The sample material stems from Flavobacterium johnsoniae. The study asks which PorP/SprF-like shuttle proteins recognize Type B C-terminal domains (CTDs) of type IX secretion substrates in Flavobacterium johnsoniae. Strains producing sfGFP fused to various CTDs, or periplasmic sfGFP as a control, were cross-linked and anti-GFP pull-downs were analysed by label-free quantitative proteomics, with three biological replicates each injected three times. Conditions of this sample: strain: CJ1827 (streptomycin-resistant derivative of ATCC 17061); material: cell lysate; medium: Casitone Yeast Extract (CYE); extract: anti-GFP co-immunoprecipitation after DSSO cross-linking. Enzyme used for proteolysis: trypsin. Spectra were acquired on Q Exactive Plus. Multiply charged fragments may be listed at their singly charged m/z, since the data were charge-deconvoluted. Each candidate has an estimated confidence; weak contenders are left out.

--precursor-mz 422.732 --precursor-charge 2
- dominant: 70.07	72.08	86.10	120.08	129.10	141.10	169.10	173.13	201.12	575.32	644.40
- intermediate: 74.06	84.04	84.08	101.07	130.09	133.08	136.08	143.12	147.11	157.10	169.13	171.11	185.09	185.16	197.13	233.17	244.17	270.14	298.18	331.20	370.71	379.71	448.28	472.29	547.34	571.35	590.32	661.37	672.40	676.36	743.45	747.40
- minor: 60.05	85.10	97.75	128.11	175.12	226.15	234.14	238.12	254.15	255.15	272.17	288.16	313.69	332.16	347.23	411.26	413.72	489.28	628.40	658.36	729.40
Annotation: 147.11 is y_1 | 244.17 is y_2 | 331.20 is y_3 | 575.32 is y_5 | 288.16 is y_5(2+) | 676.36 is y_6 | 747.40 is y_7 | 169.10 is b_2 | 270.14 is b_3 | 129.10 is y_1-H2O | 130.09 is y_1-NH3 | 226.15 is y_2-H2O | 658.36 is y_6-H2O | 729.40 is y_7-H2O | 141.10 is a_2 | 413.72 is prec-H2O(2+) | 332.16 is int. PFS | 60.05 is imm(S) | 70.07 is imm(P) | 74.06 is imm(T) | 84.08 is imm(K-NH3) | 120.08 is imm(F)
Peptide call: PATPFSPK
Estimated probability: 0.99
Matched intensity: 39%
Backbone bonds with an ion: 6 of 7
Taxon: Flavobacterium johnsoniae
Observed mass: 843.449 Da